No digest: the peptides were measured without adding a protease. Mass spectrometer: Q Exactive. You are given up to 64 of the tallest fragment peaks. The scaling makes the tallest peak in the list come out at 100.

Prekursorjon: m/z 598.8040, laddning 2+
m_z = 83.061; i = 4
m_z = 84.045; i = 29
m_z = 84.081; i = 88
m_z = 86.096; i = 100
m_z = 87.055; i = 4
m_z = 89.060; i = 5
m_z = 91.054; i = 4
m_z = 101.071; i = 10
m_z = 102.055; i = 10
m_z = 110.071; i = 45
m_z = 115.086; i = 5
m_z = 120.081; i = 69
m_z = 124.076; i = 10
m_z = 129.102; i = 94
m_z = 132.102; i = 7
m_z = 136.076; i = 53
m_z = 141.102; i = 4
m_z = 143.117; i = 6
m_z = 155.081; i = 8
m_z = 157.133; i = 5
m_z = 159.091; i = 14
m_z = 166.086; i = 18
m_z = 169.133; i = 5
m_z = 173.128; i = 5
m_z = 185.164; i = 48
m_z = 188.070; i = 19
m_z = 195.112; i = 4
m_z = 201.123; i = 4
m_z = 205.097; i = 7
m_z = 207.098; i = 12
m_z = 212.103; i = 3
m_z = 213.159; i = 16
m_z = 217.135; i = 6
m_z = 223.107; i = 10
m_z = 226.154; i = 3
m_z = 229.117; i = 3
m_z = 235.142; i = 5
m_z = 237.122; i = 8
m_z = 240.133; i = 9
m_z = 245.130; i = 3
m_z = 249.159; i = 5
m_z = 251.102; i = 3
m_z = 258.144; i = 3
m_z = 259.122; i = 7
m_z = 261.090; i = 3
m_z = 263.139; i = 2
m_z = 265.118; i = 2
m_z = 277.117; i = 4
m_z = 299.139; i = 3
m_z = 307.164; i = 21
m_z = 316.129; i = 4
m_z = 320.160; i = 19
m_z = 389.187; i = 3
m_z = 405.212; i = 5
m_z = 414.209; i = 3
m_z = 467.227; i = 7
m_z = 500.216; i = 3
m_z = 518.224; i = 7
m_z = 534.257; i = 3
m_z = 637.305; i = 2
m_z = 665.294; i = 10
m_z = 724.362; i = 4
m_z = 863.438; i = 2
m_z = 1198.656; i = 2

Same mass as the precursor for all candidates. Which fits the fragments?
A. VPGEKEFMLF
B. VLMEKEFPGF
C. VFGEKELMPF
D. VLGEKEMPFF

B, peptide VLMEKEFPGF. b and y ions matched: 1 for A, 6 for B, 2 for C and 2 for D.

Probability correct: 99%
Annotation: 84.045 imm(E-H2O), 84.081 imm(K-NH3), 86.096 imm(L/I), 102.055 imm(E), 120.081 imm(F), 166.086 y1, 185.164 a2, 205.097 y2-H2O, 213.159 b2, 223.107 y2, 320.160 y3, 389.187 internal MEK, 405.212 internal KEF, 467.227 y4, 518.224 internal MEKE, 534.257 internal EKEF, 724.362 y6